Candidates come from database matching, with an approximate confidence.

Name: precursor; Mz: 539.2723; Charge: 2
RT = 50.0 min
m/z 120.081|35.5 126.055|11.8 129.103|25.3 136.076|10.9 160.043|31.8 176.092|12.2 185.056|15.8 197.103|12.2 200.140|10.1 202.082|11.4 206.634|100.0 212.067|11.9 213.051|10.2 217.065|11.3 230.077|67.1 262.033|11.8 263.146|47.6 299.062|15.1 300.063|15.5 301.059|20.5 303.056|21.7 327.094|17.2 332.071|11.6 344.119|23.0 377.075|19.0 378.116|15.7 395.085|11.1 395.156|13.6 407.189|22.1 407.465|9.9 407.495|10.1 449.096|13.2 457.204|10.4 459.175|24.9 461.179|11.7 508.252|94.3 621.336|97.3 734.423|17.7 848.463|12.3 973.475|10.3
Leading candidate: DNNLLGRFE
Conf.: very high
Mods: none | Precursor mass error: +4.6 ppm | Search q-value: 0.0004 | Termini: one end was not made by the enzyme | Residues whose order the peaks leave open: D1-N2, G6-E9
Identified fragments:
120.08 → immonium F
202.08 → a2
212.07 → b2-H2O
213.05 → b2-NH3
230.08 → b2
327.09 → b3-NH3
344.12 → b3
457.20 → b4
508.25 → y4
621.34 → y5
734.42 → y6
848.46 → y7

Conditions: organism=Homo sapiens. Conditioned medium collected 24 h after 10 µM forskolin stimulation; 10 kDa filtrate peptides desalted by C18 and SCX STAGE tips; nano-LC on Poroshell C18 (95 min gradient), Orbitrap HF-X, data-dependent top-15 HCD. Experimental condition: material: organoid conditioned medium; treatment: forskolin; dose: 10 µM; time: 24 h secretion after 5 days differentiation; extract: 10 kDa filtrate, endogenous peptides. Proteolysis was carried out with trypsin. Fragmentation mode: HCD.